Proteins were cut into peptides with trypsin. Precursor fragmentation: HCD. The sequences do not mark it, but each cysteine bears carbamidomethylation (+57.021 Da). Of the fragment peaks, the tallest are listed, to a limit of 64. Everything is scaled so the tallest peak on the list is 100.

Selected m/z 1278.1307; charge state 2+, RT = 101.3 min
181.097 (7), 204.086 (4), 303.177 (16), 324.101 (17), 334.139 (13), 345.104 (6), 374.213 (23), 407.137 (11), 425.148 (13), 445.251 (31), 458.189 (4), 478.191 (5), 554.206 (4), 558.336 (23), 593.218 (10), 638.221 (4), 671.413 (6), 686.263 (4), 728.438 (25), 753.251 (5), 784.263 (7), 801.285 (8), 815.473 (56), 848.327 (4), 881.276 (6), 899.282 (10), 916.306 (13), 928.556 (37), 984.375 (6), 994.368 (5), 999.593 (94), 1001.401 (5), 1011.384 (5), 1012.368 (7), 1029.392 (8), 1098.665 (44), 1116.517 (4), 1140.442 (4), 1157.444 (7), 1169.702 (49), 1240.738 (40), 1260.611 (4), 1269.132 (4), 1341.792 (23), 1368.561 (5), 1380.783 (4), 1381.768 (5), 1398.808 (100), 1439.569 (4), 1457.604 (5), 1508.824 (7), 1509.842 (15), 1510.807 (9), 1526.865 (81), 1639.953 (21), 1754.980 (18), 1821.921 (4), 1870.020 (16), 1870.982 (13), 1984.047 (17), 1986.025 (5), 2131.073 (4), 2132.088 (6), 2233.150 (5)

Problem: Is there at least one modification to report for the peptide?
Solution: No reportable modification.

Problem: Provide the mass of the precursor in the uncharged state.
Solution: 2554.247 Da; that is (m/z − 1.00728) times 2.

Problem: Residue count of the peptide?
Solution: The peptide has 24 residues.

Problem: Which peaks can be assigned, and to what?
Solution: 1398.81 [y15] | 999.59 [y10] | 1526.87 [y16] | 815.47 [y8] | 1169.70 [y12] | 1098.67 [y11] | 1240.74 [y13] | 928.56 [y9] | 445.25 [y4] | 728.44 [y7] | 558.34 [y5] | 374.21 [y3] | 1341.79 [y14] | 1639.95 [y17] | 1754.98 [y18] | 1984.05 [y20] | 324.10 [b2] | 1870.02 [y19] | 303.18 [y2] | 1509.84 [y16-NH3] | 916.31 [b7] | 425.15 [b3] | 407.14 [b3-H2O] | 899.28 [b7-NH3] | 1029.39 [b8] | 801.29 [b6] | 1157.44 [b9] | 1012.37 [b8-NH3] | 784.26 [b6-NH3] | 345.10 [int NDD] | 671.41 [y6] | 1001.40 [a8] | 1011.38 [b8-H2O] | 1381.77 [y15-NH3] | 1457.60 [b13] | 478.19 [int TFND] | 1368.56 [b12-H2O] | 1140.44 [b9-NH3] | 458.19 [int NDDI] | 1439.57 [b13-H2O] | 554.21 [b4-H2O] | 1269.13 [prec-H2O 2+] | 686.26 [b5] | 1380.78 [y15-H2O]

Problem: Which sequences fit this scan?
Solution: YCTFNDDIQGTAAVALSGLLAAQR
ID confidence: 0.99

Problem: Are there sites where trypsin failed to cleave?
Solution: It has none.

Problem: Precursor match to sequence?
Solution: The m/z calculates to 1278.1316, so the error is -0.7 ppm.

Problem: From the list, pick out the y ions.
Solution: y2, y3, y4, y5, y6, y7, y8, y9, y10, y11, y12, y13, y14, y15, y16, y17, y18, y19 and y20.